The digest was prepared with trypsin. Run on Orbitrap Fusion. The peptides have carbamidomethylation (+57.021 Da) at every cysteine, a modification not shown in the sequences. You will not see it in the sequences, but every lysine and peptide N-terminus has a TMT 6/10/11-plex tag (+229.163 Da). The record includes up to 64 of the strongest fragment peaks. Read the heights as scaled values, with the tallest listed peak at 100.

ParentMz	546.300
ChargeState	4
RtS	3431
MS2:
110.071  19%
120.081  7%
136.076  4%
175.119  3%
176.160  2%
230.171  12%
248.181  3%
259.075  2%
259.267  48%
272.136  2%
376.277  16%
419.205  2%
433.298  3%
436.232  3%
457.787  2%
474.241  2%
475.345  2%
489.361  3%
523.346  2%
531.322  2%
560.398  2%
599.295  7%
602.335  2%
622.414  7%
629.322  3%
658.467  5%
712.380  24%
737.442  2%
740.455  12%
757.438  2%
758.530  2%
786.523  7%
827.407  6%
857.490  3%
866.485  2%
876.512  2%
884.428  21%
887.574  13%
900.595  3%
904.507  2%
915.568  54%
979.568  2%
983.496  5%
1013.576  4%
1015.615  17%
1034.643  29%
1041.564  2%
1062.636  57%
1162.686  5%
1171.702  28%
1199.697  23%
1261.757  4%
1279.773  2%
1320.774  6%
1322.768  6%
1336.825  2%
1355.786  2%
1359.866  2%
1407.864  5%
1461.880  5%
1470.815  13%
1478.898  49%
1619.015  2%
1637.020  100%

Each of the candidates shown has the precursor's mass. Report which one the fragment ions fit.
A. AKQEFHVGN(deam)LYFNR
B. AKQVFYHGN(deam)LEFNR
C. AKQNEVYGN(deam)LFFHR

Option A. b and y ions that find a matching peak: 14 for A, 4 for B and 3 for C.

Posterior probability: 99%
Annotation: [(110.071, "immonium H"), (120.081, "immonium F"), (136.076, "immonium Y"), (175.119, "y1"), (230.171, "intact tag"), (272.136, "y2-NH3"), (419.205, "y3-NH3"), (436.232, "y3"), (599.295, "y4"), (658.467, "b2"), (712.380, "y5"), (758.530, "a3"), (786.523, "b3"), (827.407, "y6"), (884.428, "y7"), (887.574, "a4"), (915.568, "b4"), (983.496, "y8"), (1034.643, "a5"), (1062.636, "b5"), (1171.702, "a6"), (1199.697, "b6"), (1355.786, "b8"), (1470.815, "b9")]